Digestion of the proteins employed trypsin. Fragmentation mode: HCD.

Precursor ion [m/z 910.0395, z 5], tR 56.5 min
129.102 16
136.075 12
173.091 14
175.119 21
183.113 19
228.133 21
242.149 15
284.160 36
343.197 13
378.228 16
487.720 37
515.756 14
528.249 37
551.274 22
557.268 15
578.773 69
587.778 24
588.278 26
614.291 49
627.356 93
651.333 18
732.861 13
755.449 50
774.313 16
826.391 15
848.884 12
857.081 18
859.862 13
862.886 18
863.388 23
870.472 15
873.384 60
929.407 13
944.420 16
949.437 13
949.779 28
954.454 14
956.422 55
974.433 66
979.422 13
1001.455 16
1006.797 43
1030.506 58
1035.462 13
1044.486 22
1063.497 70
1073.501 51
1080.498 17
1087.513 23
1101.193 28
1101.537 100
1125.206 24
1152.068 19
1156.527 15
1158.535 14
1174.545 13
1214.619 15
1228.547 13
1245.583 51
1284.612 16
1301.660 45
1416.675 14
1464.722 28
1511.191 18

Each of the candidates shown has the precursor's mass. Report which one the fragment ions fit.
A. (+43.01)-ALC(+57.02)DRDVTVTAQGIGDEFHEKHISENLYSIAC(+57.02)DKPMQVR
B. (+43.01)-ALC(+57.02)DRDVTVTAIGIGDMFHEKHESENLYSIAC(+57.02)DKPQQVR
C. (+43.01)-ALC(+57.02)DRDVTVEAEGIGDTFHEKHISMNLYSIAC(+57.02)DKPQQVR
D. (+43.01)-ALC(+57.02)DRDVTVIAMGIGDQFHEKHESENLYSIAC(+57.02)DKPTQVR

B fits best.

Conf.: near certain, 99%
Assigned peaks:
175.119: y1
627.356: y5
755.449: y6
378.228: y6^2+
870.472: y7
1030.506: y8
515.756: y8^2+
1101.537: y9
551.274: y9^2+
1214.619: y10
1301.660: y11
651.333: y11^2+
1464.722: y12
732.861: y12^2+
954.454: y16^2+
1087.513: y18^2+
1284.612: y21^2+
949.437: y23^3+
1006.797: y25^3+
1044.486: y26^3+
1063.497: y27^3+
1101.193: y28^3+
228.133: b2
774.313: b6
873.384: b7
974.433: b8
487.720: b8^2+
1073.501: b9
1174.545: b10
587.778: b10^2+
1245.583: b11
956.422: b8-18
528.249: b9-18^2+
1156.527: b10-18
578.773: b10-18^2+
1228.547: b11-17
614.291: b11-18^2+
173.091: int(TA)
242.149: int(AIG)
343.197: int(TAIG)
136.075: Imm-Y
588.278: b10^2+ isotope
949.779: y23^3+ isotope